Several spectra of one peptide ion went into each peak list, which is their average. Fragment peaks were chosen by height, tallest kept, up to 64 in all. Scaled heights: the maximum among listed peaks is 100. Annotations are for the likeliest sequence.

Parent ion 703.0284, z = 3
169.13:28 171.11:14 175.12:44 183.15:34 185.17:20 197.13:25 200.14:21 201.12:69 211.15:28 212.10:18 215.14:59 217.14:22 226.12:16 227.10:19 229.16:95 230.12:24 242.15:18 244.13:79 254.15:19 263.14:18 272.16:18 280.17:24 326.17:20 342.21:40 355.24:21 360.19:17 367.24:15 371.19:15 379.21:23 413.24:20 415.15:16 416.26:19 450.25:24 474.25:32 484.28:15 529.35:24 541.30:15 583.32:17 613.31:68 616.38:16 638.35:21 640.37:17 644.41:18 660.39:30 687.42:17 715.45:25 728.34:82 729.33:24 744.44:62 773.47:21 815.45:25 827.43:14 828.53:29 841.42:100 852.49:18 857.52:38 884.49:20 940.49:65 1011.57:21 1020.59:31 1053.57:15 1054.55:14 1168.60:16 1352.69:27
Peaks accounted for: 175.12 -> y1 +R, 379.21 -> y3 +GF, 450.25 -> y4 +A, 613.31 -> y5 +Y, 728.34 -> y6 +D, 841.42 -> y7 +L, 940.49 -> y8 +V, 1053.57 -> y9 +I, 1168.60 -> y10 +D, 1352.69 -> y12 +PS, 342.21 -> b3 +DLI, 413.24 -> b4 +A, 484.28 -> b5 +A, 541.30 -> b6 +G, 640.37 -> b7 +V, 201.12 -> a2, 415.15 -> int DPSD
Likeliest peptide: DLIAAGVDPSDIVLDYAGFR
Est. probability: 99%
PTMs: none
Chemical formula: C95H147N23O31
Monoisotopic mass: 2106.0633 Da
Share of listed intensity explained: 35%
Bonds covered: 15 of 19
Residues whose order the peaks leave open: D1-I3, P9-S10, G18-F19

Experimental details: Sampled organism(s): Escherichia coli. The peptide ions were fragmented by HCD.